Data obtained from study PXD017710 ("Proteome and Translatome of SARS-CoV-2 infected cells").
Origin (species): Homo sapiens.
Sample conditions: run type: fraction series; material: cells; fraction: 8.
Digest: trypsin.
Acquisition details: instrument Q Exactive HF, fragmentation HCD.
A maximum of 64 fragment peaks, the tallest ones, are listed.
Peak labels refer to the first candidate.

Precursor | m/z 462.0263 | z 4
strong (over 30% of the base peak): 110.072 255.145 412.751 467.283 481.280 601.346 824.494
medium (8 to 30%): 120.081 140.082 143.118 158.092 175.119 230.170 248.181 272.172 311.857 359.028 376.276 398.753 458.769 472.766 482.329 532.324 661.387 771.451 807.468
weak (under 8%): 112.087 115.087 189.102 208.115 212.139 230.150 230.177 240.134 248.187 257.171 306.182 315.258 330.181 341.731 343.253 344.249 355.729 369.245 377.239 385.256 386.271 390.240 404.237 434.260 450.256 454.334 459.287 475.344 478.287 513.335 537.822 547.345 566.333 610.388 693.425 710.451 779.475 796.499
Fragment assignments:
110.072 H immonium
481.280 b6^2
601.346 y5
412.751 b5^2
255.145 y2-NH3
824.494 b5
272.172 y2
230.170 whole tag
175.119 y1
120.081 F immonium
472.766 b6-NH3^2
482.329 b2-NH3
771.451 y7
807.468 b5-NH3
158.092 y1-NH3
532.324 y4
796.499 a5
355.729 b4^2
566.333 b8^2
385.256 y3
386.271 b1
710.451 b4
434.260 y8-NH3^2
240.134 int(GIS[Dehydrated])
693.425 b4-NH3
112.087 R-NH3 immonium
404.237 b5-NH3^2
330.181 int(IS[Dehydrated]F)
537.822 b7^2
Shortlist:
1. [TMT6plex]-RLPNNHIGIS[Dehydrated]FIPR (confidence 90%)
Molecular formula: C82[13C]4H138N25[15N]O19
Mass error: +1.3 ppm
Share of listed intensity explained: 61%
Protein's organism: Homo sapiens
Neutral mass: 1844.076 Da